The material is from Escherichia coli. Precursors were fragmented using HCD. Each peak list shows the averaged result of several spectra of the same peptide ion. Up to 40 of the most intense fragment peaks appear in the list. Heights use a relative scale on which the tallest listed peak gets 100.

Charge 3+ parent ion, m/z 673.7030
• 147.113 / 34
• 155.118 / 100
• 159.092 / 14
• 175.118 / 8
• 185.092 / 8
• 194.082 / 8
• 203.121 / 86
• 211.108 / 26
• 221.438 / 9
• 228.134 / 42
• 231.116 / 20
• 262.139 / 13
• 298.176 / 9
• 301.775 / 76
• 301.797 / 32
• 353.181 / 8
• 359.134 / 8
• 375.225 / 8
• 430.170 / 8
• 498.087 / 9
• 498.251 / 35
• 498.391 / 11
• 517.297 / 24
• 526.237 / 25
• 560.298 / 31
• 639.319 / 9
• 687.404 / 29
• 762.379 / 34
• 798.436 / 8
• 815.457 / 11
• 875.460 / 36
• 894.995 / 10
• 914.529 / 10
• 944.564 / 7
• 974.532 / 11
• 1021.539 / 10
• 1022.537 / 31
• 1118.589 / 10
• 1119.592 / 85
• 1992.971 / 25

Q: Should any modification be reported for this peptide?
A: No, none.

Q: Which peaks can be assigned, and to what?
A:
147.113 y1
203.121 a2
231.116 b2
262.139 y2
375.225 y3
517.297 y5
687.404 y7
798.436 y8-NH3
815.457 y8
894.995 y17(2+)
914.529 y9

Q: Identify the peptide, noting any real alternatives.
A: VMPPSHLTEIVQGIAAIDK, probability 99%

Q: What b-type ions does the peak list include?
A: b2.

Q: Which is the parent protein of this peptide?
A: Pyridoxal kinase PdxY (pdxY, P77150), residues 54 to 72.